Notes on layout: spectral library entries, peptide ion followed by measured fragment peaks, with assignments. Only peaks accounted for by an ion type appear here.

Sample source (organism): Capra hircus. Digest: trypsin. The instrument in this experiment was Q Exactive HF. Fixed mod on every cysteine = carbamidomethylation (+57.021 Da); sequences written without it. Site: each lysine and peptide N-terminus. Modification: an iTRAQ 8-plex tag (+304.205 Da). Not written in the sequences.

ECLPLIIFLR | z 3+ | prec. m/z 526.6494
133.043 : 4998 imm C(cam)
158.093 : 843 y1-NH3
175.119 : 3770 y1
183.149 : 4929 internal LP-CO
199.179 : 1501 internal LI-CO
211.144 : 5098 internal LP
227.175 : 1626 internal LI
233.164 : 1848 internal IF-CO
261.158 : 1749 internal IF
271.177 : 1816 y2-NH3
288.202 : 529 y2
305.210 : 875 cleaved tag
324.228 : 2389 internal LPL
374.243 : 945 internal IIF
406.259 : 1020 a1
418.243 : 1299 y3-NH3
434.250 : 10000 b1
435.265 : 2849 y3
548.358 : 3606 y4
566.287 : 3074 a2
594.283 : 7310 b2
661.440 : 4473 y5
679.370 : 1318 a3
707.364 : 2676 b3
774.520 : 2367 y6
871.575 : 5171 y7
P(correct): 99%